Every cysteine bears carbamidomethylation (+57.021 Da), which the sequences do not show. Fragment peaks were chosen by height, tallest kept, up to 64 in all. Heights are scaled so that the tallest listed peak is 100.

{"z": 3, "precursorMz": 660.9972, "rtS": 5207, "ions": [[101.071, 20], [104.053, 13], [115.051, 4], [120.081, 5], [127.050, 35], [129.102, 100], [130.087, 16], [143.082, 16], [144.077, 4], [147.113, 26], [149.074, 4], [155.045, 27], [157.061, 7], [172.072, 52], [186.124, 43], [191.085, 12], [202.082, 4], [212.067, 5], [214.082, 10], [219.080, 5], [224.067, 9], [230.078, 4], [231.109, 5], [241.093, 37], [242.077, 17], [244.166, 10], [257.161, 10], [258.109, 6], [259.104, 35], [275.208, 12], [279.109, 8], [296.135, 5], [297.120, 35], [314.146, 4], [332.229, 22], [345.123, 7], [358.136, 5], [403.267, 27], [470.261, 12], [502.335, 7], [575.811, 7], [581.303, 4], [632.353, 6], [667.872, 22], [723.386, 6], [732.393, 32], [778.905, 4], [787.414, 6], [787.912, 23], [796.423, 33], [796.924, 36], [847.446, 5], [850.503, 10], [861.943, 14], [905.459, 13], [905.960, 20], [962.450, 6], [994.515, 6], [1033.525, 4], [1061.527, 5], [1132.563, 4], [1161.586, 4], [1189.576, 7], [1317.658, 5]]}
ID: GNSMQEALRFGCQVAGKK, confident, 99%
Chemical formula: C82H137N27O26S2 | Monoisotopic mass: 1979.9669 Da | Explained intensity: 76% | Bond coverage: 14 of 17 | Source protein: Ketohexokinase (Khk, P97328) | Residues: 271-288 | Protein's organism: Mus musculus | Precursor neutral mass: 1979.970 Da
Peak assignments: Q immonium 101.07, M immonium 104.05, F immonium 120.08, y1-H2O 129.10, y1-NH3 130.09, a2 144.08, y1 147.11, b2-NH3 155.05, b2 172.07, GK internal 186.12, SM-CO internal 191.09, NS internal 202.08, SM internal 219.08, a3 231.11, b3-H2O 241.09, b3-NH3 242.08, AGK internal 257.16, QE internal 258.11, b3 259.10, y2 275.21, y3 332.23, y4 403.27, y5 502.34, y10++ 575.81, y11++ 632.35, y12++ 667.87, y13-H2O++ 723.39, y13++ 732.39, y14-H2O++ 787.41, y14-NH3++ 787.91, y14++ 796.42, y14++ M+1 796.92, y8 847.45, y15++ 861.94, y16++ 905.46, y16++ M+1 905.96, y9 994.52

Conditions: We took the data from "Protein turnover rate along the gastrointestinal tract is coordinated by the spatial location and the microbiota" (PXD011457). Sample source (organism): Mus musculus. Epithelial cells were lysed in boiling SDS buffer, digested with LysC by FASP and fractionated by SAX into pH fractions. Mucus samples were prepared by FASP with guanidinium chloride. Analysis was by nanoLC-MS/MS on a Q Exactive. Recorded for this sample: fraction: SAX fraction pH 11. Fragmentation: HCD.